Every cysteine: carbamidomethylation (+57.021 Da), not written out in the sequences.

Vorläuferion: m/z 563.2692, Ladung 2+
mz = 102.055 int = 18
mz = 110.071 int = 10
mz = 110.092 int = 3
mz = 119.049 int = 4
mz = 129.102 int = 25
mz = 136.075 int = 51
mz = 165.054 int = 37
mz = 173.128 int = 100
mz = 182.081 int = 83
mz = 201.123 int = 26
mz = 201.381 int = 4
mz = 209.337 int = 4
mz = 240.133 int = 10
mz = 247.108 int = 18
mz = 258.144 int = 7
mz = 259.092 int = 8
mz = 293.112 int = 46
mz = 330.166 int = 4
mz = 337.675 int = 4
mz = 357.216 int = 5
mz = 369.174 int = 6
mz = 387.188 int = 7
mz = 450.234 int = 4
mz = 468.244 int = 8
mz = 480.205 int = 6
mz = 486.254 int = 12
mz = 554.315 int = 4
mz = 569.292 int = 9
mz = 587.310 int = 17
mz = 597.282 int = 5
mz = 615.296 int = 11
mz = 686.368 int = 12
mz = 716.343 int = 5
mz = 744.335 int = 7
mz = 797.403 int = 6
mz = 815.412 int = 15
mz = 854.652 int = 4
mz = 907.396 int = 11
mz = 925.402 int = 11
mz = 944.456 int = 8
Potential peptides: {"SIEKEVEEY": "85%", "SLEKEVEEY": "15%"}
Leucine and isoleucine cannot be told apart here.
Modifications: none | Chemical formula: C49H76N10O20 | Monoisotopic mass: 1124.5237 Da | Mass error: +0.1 ppm | Matched intensity: 69% | Bond coverage: 5 of 8 | Residues whose order the peaks leave open: S1-I2, K4-V6
Matched peaks, assuming the first:
- 182.081: y1
- 201.123: b2
- 330.166: b3
- 686.368: b6
- 815.412: b7
- 944.456: b8
- 293.112: y2-H2O
- 907.396: y7-H2O
- 569.292: b5-H2O
- 797.403: b7-H2O
- 173.128: a2
- 240.133: int EK-H2O
- 258.144: int EK
- 259.092: int EE
- 369.174: int EKE-H2O
- 387.188: int EKE
- 486.254: int EKEV
- 102.055: E immonium
- 136.075: Y immonium

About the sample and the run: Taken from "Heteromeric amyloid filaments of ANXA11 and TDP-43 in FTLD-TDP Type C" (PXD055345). The sample analysed here came from Homo sapiens. Digestion: chymotrypsin. Instrument and fragmentation method: Q Exactive Plus, HCD.